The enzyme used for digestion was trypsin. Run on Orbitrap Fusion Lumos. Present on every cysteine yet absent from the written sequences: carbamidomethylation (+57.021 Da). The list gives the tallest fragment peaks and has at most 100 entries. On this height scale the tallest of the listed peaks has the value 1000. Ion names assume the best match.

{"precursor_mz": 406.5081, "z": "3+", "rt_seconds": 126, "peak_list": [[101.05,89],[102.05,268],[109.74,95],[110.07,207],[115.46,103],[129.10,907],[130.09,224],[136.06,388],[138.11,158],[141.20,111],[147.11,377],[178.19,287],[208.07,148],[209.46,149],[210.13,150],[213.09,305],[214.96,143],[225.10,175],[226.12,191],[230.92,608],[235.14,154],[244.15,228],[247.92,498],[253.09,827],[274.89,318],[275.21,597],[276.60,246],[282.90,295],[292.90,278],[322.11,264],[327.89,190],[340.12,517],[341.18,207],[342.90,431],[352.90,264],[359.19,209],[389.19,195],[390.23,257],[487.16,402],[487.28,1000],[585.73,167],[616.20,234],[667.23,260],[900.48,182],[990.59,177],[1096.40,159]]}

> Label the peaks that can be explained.
- 147.11: y1 +K
- 275.21: y2 +K
- 138.11: y2^2
- 390.23: y3 +D
- 487.28: y4 +P
- 244.15: y4^2
- 253.09: b2 +DH
- 340.12: b3 +S
- 487.16: b4 +M[Oxidation]
- 616.20: b5 +E
- 129.10: y1-H2O
- 130.09: y1-NH3
- 235.14: y4-H2O^2
- 322.11: b3-H2O
- 667.23: b6-CH4SO
- 225.10: a2
- 213.09: int. DP
- 341.18: int. PDK
- 102.05: imm E
- 110.07: imm H

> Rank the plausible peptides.
DHSM[Oxidation]EDPDKK
Match probability: 99%

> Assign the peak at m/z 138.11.
Identity of m/z 138.11: y2^2 - the last 2 residues (KK), charge 2+.

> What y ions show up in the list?
y1, y2, y3 and y4.

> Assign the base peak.
The ion y4 accounts for m/z 487.28: the last 4 residues (PDKK), charge 1+.